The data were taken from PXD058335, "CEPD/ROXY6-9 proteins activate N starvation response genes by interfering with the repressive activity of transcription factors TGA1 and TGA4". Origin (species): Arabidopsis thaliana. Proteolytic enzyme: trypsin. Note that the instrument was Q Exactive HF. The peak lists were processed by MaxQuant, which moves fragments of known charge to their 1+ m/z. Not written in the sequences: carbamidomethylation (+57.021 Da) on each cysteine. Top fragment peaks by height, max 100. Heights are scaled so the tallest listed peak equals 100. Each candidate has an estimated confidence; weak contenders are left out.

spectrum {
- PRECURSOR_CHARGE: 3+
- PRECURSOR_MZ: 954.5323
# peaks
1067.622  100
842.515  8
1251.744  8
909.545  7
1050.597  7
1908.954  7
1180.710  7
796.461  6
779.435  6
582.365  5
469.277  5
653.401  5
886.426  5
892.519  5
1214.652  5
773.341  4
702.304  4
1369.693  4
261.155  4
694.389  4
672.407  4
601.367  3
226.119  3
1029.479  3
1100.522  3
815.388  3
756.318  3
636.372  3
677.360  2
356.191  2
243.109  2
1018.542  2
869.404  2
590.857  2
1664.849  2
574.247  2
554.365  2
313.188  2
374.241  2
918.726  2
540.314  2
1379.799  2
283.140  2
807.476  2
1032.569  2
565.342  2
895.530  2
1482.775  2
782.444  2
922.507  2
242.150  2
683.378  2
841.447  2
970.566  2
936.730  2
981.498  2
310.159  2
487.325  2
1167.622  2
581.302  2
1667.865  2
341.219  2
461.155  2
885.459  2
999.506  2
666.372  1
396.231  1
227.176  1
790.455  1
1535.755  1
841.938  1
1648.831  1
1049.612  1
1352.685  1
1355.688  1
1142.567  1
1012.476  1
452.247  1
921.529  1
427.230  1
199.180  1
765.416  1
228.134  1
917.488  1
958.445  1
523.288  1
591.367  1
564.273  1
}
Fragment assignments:
y10	1067.622
y8	842.515
y12	1251.744
b8	909.545
y10-NH3	1050.597
y11	1180.710
b7	796.461
b7-NH3	779.435
b5	582.365
b4	469.277
b6	653.401
b8-NH3	892.519
b13	1369.693
y2	261.155
y6	672.407
y5	601.367
internal PQ	226.119
b6-NH3	636.372
internal LNQ	356.191
internal NQ	243.109
y11++	590.857
b16-NH3	1664.849
a5	554.365
internal QLA	313.188
y3	374.241
y13	1379.799
internal PQG	283.140
b5-NH3	565.342
b14	1482.775
internal QL	242.150
y9	970.566
y4	487.325
b11	1167.622
internal PQGLAN	581.302
b3	341.219
b2	227.176
b13-NH3	1352.685
b4-NH3	452.247
internal NQLA	427.230
a2	199.180
internal LN	228.134
Peptide matches: {"LLNQLAE(me)IGNSSDLQALPQGLANLLNK": 0.85}
Modified residues: methylation on E7; Chemical formula: C125H213N35O41; Theoretical neutral mass: 2860.5658 Da; Mass error: +3.2 ppm; Intensity explained: 70%; Bond coverage: 20 of 26; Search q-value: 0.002; Precursor neutral mass: 2860.575 Da